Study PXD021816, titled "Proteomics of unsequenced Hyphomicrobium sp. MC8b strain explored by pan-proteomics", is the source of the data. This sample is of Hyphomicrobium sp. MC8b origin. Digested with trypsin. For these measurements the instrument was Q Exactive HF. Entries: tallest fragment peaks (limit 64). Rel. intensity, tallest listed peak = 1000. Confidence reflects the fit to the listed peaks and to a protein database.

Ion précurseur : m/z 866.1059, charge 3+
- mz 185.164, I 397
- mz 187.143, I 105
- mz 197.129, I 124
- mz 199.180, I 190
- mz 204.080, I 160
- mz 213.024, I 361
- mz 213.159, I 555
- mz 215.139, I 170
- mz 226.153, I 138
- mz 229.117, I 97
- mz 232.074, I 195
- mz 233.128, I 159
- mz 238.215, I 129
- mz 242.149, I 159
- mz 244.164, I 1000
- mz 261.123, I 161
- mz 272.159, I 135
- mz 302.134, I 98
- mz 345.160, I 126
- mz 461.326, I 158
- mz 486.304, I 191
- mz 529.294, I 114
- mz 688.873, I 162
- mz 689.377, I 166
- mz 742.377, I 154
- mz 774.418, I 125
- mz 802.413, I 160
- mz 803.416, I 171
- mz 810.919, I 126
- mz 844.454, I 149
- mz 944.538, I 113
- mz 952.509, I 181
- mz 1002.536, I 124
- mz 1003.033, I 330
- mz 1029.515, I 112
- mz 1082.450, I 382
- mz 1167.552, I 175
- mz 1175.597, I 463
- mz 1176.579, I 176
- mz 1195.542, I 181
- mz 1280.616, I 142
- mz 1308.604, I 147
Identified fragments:
y2 +PK	244.164
y5 +ADV	529.294
y8 +AMI	844.454
y11 +TTE	1175.597
b2 +C[Carbamidomethyl]A	232.074
b3 +L	345.160
b11	1082.450
b12 +L	1195.542
b13 +L	1308.604
y2-H2O	226.153
a2	204.080
a13	1280.616
int. TEA	302.134
Rank 1: C[Carbamidomethyl]ALQDAASVSGLLITTEAMIADVPK, carrying a sodium ion in place of a proton (+21.982 Da) at an undetermined site
Chance of being right: 40%
Precursor neutral mass: 2595.296 Da